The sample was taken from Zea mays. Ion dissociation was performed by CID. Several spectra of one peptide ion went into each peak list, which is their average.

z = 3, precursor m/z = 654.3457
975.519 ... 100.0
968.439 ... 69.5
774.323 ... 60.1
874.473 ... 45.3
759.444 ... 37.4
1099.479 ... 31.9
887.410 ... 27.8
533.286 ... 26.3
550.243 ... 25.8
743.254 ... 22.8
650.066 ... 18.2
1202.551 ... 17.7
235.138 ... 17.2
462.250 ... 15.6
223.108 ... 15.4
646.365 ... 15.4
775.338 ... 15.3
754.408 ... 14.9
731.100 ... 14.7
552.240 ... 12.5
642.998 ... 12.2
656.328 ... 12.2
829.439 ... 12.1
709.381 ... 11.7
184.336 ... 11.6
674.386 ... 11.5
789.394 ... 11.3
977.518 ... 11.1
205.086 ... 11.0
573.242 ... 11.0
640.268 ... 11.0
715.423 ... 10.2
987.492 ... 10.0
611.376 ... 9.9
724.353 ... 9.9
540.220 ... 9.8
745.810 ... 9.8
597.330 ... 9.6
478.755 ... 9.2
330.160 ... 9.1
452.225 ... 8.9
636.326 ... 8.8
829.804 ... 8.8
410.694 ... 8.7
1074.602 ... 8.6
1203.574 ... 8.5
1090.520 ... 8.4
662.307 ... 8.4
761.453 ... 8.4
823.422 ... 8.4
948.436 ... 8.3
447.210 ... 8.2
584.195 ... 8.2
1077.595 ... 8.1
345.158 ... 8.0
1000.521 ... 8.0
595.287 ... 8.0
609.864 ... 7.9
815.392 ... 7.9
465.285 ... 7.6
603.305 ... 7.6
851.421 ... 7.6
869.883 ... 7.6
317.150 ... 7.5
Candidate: GTHTVYDLVTDLIALSDK [99%]
Elemental formula: C87H141N21O30 | Calculated monoisotopic mass: 1960.0153 Da | Backbone bonds with an ion: 9 of 17
Fragment assignments:
m/z 330.160: b6++
m/z 462.250: y4+
m/z 533.286: y5+
m/z 646.365: y6+
m/z 759.444: y7+
m/z 774.323: b7+
m/z 775.338: b7+ isotope
m/z 874.473: y8+
m/z 887.410: b8+
m/z 975.519: y9+
m/z 1074.602: y10+
m/z 1202.551: b11+
m/z 1203.574: b11+ isotope